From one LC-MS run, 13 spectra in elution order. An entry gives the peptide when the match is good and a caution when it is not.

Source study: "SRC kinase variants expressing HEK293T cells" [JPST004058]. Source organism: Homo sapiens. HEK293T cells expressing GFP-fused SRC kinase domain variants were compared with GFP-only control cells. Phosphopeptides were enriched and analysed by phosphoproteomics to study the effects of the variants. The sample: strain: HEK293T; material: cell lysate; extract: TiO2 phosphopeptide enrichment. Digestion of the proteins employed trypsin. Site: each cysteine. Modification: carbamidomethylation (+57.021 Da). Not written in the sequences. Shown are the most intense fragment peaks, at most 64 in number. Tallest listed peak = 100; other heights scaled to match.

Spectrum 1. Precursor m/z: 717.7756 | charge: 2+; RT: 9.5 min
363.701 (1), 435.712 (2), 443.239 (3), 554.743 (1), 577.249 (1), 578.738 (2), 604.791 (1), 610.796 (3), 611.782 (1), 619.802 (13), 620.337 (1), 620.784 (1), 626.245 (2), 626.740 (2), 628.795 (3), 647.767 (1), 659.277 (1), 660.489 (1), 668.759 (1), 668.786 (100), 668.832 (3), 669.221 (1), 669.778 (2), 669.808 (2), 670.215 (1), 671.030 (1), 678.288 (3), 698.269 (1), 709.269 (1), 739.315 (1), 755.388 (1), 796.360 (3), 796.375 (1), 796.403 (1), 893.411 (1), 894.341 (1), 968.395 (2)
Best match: IS[Phospho]GEDRSS[Phospho]PGNR (0.75); else IS[Phospho]GEDRS[Phospho]SPGNR (0.15)
These differ only in where the modification sits.
Peak assignments (first sequence): 443.239: y4, 968.395: y8, 755.388: y7-98, 435.712: y8-98^2+, 894.341: b8-98, 668.786: precursor-98^2+, 709.269: precursor-17^2+

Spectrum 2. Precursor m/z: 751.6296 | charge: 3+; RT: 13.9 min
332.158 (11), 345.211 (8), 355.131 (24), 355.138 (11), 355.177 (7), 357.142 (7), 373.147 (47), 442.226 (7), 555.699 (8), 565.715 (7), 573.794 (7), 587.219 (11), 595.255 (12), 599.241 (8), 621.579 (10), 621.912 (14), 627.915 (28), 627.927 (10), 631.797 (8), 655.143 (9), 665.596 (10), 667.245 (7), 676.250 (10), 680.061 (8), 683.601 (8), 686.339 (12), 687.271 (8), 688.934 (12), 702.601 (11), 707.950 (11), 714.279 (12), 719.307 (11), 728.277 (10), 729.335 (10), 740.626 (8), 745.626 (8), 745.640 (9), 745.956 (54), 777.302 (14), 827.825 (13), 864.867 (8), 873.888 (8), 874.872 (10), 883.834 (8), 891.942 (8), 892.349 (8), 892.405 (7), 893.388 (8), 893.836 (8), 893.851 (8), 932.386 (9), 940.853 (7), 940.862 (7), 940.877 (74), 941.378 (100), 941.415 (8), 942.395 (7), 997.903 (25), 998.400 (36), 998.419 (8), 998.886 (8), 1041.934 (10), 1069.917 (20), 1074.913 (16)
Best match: NGSNPETTTSGGCHS[Phospho]PEDTPK (0.90)
Modifications: phosphorylation on S15 | Mass error: -0.8 ppm
Peak assignments: 345.211: y3, 686.339: y6, 676.250: y12^2+, 777.302: y14^2+, 827.825: y15^2+, 892.349: y16^2+, 940.877: y17^2+, 997.903: y18^2+, 665.596: y18^3+, 1069.917: y20^2+, 373.147: b4, 599.241: b6, 442.226: y4-18, 892.405: y8-98, 667.245: y12-18^2+, 883.834: y16-17^2+, 355.138: b4-18, 745.626: precursor-18^3+, 745.956: precursor-17^3+, 941.378: y17^2+ isotope, 998.400: y18^2+ isotope

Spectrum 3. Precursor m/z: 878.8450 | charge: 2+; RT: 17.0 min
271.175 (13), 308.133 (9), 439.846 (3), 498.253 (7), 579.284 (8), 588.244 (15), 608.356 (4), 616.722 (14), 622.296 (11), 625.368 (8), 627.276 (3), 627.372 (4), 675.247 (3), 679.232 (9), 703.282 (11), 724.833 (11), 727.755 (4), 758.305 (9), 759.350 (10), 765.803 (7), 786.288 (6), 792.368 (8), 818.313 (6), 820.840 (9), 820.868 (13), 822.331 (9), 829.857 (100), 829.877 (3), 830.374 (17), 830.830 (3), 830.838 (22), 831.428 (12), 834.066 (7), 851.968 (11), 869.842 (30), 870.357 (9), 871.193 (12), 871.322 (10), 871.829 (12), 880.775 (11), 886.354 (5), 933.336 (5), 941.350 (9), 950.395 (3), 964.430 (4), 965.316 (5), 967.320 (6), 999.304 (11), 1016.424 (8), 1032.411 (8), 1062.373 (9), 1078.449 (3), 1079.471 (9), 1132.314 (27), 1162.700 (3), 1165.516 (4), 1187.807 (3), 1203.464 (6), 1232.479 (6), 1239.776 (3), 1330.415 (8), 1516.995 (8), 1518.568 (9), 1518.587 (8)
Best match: THS[Phospho]LCNGDS[Phospho]PGPVQK (0.75); else T[Phospho]HSLCNGDS[Phospho]PGPVQK (0.15)
These differ only in where the modification sits.
Peak assignments (first sequence): 625.368: y6, 792.368: y7, 964.430: y9, 1078.449: y10, 1518.568: y13, 679.232: b5, 965.316: b8, 1132.314: b9, 308.133: b3-98, 829.857: precursor-98^2+, 869.842: precursor-18^2+

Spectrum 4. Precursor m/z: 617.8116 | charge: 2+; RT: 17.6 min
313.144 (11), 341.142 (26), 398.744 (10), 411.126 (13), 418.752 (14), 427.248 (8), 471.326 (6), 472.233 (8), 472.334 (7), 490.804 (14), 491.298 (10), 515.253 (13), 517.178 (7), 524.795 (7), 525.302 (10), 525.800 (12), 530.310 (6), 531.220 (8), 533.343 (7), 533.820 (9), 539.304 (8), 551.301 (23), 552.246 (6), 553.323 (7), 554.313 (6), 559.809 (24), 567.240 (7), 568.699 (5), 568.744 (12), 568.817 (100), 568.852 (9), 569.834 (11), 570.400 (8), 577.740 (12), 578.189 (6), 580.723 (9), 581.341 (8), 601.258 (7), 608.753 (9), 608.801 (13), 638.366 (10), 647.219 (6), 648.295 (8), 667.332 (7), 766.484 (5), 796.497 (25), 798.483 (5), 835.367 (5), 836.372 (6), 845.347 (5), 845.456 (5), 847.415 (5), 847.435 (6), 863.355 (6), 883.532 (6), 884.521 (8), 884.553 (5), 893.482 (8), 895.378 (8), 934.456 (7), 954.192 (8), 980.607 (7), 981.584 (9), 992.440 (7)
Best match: SS[Phospho]PSPEVVKPK (0.65); else SSPS[Phospho]PEVVKPK (0.20); else S[Phospho]SPSPEVVKPK (0.10)
These differ only in where the modification sits.
Peak assignments (first sequence): 471.326: y4, 570.400: y5, 796.497: y7, 398.744: y7^2+, 883.532: y8, 863.355: b8, 525.302: y10-98^2+, 341.142: b4-98, 567.240: b6-98, 647.219: b6-18, 845.347: b8-18, 893.482: b9-98, 835.367: a8, 568.817: precursor-98^2+, 608.801: precursor-18^2+, 525.800: y10-98^2+ isotope

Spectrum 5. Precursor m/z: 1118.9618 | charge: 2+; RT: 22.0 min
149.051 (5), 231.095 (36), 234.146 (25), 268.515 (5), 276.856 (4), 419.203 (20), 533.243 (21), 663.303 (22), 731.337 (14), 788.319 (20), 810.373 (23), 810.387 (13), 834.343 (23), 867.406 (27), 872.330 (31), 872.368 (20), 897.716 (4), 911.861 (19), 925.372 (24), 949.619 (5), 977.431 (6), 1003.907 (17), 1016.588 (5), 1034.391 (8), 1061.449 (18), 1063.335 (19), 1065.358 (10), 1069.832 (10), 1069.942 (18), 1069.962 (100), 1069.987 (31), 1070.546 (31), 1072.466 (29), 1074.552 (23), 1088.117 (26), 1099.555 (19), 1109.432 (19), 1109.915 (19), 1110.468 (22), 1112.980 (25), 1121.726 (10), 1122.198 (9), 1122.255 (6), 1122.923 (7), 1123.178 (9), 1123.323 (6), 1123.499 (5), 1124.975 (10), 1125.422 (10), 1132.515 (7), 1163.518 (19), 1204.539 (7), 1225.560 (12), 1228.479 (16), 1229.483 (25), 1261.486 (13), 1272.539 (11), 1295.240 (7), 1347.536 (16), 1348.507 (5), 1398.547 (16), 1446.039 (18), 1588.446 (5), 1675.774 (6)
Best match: TESVTSGPMSPEGS[Phospho]PSKS[Phospho]PSK (0.55); else TESVTSGPMSPEGS[Phospho]PS[Phospho]KSPSK (0.15); else TESVTSGPMSPEGS[Phospho]PSKSPS[Phospho]K (0.15)
These differ only in where the modification sits.
Peak assignments (first sequence): 234.146: y2, 810.373: y7, 1034.391: y9, 1347.536: y12, 788.319: y14^2+, 1003.907: y19^2+, 231.095: b2, 977.431: b10, 533.243: y10-98^2+, 872.368: b9-18, 1069.962: precursor-98^2+

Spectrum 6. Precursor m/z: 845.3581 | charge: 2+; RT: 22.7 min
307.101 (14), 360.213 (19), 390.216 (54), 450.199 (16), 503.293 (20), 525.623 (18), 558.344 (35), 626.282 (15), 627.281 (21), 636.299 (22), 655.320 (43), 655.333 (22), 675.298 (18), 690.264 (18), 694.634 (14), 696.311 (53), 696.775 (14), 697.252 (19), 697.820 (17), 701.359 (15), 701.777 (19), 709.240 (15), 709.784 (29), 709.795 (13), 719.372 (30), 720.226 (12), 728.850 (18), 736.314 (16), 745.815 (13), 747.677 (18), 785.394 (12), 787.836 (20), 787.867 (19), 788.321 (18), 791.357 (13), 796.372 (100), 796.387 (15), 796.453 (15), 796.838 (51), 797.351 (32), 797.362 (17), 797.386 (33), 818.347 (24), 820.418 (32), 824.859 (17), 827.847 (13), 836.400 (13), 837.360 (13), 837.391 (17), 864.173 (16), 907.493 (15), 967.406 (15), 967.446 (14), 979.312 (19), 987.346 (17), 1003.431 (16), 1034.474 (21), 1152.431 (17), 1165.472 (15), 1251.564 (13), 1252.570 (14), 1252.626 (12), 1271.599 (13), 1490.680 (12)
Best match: TVAS[Phospho]PCSSTESLSQR (0.98)
Modifications: phosphorylation on S4 | Mass error: -3.6 ppm
Peak assignments: 390.216: y3, 503.293: y4, 719.372: y6, 820.418: y7, 1251.564: y11, 626.282: y11^2+, 709.784: y12^2+, 701.359: y6-18, 696.311: y13-98^2+, 1490.680: y14-98, 796.372: precursor-98^2+, 1252.570: y11 isotope

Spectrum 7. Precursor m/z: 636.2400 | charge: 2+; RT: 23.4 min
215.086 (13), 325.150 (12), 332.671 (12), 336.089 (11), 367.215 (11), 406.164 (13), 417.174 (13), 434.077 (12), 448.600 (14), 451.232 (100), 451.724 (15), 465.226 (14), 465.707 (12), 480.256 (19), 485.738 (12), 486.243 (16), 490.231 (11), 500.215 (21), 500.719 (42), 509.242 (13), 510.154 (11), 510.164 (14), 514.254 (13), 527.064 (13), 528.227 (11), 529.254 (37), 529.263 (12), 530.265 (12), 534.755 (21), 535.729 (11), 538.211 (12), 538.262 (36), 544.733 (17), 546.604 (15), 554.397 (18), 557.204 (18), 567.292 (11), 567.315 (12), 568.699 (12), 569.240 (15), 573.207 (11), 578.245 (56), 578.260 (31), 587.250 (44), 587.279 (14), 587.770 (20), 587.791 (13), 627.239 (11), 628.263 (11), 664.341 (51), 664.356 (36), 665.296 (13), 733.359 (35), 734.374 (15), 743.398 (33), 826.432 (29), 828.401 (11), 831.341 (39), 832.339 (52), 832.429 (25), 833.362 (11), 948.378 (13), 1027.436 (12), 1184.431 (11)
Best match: SSS[Phospho]VS[Phospho]PSASFR (0.45); else S[Phospho]SSVS[Phospho]PSASFR (0.30); else SS[Phospho]SVS[Phospho]PSASFR (0.20)
These differ only in where the modification sits.
Peak assignments (first sequence): 480.256: y4, 567.292: y5, 664.341: y6, 332.671: y6^2+, 831.341: y7, 465.707: y8^2+, 1184.431: y10, 733.359: y7-98, 832.429: y8-98, 500.215: y9-98^2+, 510.164: b5-98, 587.250: precursor-98^2+, 627.239: precursor-18^2+, 490.231: int PSASF

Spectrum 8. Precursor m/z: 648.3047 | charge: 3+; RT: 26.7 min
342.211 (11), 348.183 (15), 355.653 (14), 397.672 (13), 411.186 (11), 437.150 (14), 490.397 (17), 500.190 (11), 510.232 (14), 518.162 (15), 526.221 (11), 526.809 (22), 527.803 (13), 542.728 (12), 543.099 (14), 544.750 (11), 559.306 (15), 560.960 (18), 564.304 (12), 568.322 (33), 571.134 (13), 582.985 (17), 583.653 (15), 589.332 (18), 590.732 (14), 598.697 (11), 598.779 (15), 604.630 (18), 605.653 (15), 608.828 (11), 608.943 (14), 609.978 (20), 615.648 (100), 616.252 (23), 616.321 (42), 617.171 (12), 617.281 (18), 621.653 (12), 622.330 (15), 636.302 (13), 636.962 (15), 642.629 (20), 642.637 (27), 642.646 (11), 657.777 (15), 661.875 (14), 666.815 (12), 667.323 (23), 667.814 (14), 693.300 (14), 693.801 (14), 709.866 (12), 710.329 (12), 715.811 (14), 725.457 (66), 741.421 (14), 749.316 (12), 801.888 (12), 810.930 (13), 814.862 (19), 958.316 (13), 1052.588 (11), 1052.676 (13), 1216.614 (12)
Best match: NRSS[Phospho]GKT[Phospho]PETLVPTAPK (0.50); else NRS[Phospho]SGKT[Phospho]PETLVPTAPK (0.40)
These differ only in where the modification sits.
Peak assignments (first sequence): 725.457: y7, 1052.588: y10, 526.809: y10^2+, 709.866: y13^2+, 355.653: b6^2+, 715.811: b12^2+, 814.862: b14^2+, 568.322: y11-98^2+, 437.150: b7-18^2+, 617.281: b11-98^2+, 666.815: b12-98^2+, 615.648: precursor-98^3+, 642.629: precursor-17^3+

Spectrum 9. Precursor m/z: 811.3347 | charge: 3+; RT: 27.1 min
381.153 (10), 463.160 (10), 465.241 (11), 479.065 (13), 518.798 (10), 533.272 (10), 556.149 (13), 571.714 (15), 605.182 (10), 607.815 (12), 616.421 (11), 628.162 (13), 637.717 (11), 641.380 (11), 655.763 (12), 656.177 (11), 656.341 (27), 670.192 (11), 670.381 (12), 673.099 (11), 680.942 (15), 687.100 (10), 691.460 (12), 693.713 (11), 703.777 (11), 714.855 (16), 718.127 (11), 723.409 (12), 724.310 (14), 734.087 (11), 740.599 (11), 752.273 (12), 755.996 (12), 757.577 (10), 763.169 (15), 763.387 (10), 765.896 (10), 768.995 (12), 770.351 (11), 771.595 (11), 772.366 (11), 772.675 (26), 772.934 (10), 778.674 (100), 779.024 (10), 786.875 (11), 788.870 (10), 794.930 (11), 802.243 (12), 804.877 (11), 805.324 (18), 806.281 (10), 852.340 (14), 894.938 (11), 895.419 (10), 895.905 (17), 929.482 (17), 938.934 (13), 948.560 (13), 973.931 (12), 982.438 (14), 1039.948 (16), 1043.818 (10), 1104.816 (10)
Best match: S[Phospho]WDSSS[Phospho]PVDRPEPEAASPTTR (0.75); else SWDS[Phospho]SS[Phospho]PVDRPEPEAASPTTR (0.10)
These differ only in where the modification sits.
Peak assignments (first sequence): 929.482: y9, 465.241: y9^2+, 656.341: y12^2+, 763.387: y14^2+, 895.419: y16^2+, 938.934: y17^2+, 982.438: y18^2+, 1039.948: y19^2+, 556.149: b4, 752.273: b12^2+, 973.931: y18-17^2+, 778.674: precursor-98^3+, 805.324: precursor-18^3+

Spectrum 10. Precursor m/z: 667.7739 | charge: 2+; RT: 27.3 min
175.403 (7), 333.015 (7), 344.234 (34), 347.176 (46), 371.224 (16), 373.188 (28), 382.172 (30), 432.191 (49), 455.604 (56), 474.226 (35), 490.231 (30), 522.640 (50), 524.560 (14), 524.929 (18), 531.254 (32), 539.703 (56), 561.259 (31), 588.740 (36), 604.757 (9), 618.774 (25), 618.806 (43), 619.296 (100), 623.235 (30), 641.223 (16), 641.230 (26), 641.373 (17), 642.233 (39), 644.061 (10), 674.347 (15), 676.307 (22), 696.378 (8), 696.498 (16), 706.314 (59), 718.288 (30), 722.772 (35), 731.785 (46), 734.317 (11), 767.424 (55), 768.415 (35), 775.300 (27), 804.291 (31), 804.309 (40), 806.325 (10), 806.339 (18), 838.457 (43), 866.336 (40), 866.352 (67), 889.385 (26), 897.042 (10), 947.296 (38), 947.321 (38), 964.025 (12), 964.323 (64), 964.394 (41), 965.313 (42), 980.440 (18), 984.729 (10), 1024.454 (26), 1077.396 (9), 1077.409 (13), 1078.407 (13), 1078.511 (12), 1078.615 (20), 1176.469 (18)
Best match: SAVLCYS[Phospho]PSDR (0.95)
Modifications: phosphorylation on S7 | Mass error: -3.1 ppm
Peak assignments: 474.226: y4, 641.230: y5, 804.291: y6, 964.323: y7, 1077.409: y8, 1176.469: y9, 588.740: y9^2+, 371.224: b4, 531.254: b5, 706.314: y6-98, 866.352: y7-98, 947.296: y7-17, 1078.511: y9-98, 676.307: b6-18, 373.188: int VLC, 1078.407: y8 isotope

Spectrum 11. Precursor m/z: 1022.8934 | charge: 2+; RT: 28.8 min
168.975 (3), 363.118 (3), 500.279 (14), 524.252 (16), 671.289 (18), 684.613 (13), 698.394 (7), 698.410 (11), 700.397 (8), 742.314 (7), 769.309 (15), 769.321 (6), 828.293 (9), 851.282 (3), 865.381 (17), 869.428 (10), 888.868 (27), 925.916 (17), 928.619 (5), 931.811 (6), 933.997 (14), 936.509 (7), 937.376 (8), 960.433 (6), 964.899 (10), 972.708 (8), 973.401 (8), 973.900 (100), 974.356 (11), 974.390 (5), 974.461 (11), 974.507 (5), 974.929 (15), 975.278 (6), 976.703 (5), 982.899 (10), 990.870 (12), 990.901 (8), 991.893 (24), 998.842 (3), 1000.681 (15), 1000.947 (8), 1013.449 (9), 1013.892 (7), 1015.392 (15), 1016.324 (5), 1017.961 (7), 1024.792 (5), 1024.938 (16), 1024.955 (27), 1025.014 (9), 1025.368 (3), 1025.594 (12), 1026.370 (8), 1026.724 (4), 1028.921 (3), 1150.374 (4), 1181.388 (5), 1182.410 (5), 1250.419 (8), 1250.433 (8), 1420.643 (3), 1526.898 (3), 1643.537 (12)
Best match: MSCFSRPS[Phospho]M[Oxidation]S[Phospho]PTPLDR (0.50); else MSCFSRPSM[Oxidation]S[Phospho]PT[Phospho]PLDR (0.10); else MSCFSRPS[Phospho]M[Oxidation]SPT[Phospho]PLDR (0.10); else M[Oxidation]SCFSRPS[Phospho]MS[Phospho]PTPLDR (0.05)
These differ only in where the modification sits.
Peak assignments (first sequence): 500.279: y4, 698.394: y6, 865.381: y7, 769.309: b6, 1016.324: b8-17, 973.900: precursor-98^2+, 1013.892: precursor-18^2+

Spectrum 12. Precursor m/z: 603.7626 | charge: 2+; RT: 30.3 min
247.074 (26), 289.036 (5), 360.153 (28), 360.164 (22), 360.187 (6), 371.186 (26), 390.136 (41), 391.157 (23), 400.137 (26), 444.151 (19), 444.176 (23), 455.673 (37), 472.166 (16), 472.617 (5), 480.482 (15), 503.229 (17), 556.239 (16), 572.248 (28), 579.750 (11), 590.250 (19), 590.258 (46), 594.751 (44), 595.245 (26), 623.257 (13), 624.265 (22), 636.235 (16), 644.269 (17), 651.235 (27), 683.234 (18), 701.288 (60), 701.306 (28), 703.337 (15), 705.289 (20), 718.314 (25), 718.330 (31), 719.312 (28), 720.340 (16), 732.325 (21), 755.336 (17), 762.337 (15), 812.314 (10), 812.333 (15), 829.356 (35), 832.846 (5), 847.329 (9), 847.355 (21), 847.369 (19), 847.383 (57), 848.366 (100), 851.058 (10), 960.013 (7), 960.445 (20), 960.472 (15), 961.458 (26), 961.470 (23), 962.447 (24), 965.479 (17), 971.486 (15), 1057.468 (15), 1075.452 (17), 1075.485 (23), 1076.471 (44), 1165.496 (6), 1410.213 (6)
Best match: MDIEQSLY[Phospho]K (0.99)
Modifications: phosphorylation on Y8 | Mass error: +5.6 ppm
Peak assignments: 390.136: y2, 503.229: y3, 590.258: y4, 718.314: y5, 847.355: y6, 960.445: y7, 1075.485: y8, 247.074: b2, 360.164: b3, 572.248: y4-18, 701.288: y5-17, 829.356: y6-18, 1057.468: y8-18, 594.751: precursor-18^2+, 595.245: precursor-17^2+, 444.151: int SLY[Phospho]

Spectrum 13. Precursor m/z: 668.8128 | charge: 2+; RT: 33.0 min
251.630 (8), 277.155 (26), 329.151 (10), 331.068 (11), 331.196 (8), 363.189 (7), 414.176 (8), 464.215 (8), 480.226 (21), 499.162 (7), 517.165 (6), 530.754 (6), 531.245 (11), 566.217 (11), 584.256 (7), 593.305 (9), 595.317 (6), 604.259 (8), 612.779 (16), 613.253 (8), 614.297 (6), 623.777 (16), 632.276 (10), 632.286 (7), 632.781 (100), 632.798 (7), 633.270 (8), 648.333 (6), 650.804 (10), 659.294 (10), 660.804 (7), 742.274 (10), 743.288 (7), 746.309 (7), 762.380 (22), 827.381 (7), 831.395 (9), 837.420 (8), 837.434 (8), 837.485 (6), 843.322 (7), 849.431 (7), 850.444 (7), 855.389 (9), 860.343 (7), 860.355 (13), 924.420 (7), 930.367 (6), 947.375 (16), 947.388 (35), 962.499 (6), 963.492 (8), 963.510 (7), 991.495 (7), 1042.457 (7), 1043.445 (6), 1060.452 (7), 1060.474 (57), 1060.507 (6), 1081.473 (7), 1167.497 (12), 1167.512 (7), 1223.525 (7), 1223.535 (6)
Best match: IYISNTFS[Phospho]PSK (0.85); else IYISNT[Phospho]FSPSK (0.10)
These differ only in where the modification sits.
Modifications: phosphorylation on S8 | Mass error: -0.1 ppm
Peak assignments (first sequence): 331.196: y3, 746.309: y6, 860.355: y7, 947.388: y8, 1060.474: y9, 1223.535: y10, 277.155: b2, 648.333: y6-98, 762.380: y7-98, 843.322: y7-17, 930.367: y8-17, 962.499: y9-98, 1042.457: y9-18, 1043.445: y9-17, 499.162: int FS[Phospho]PS, 963.510: y9-98 isotope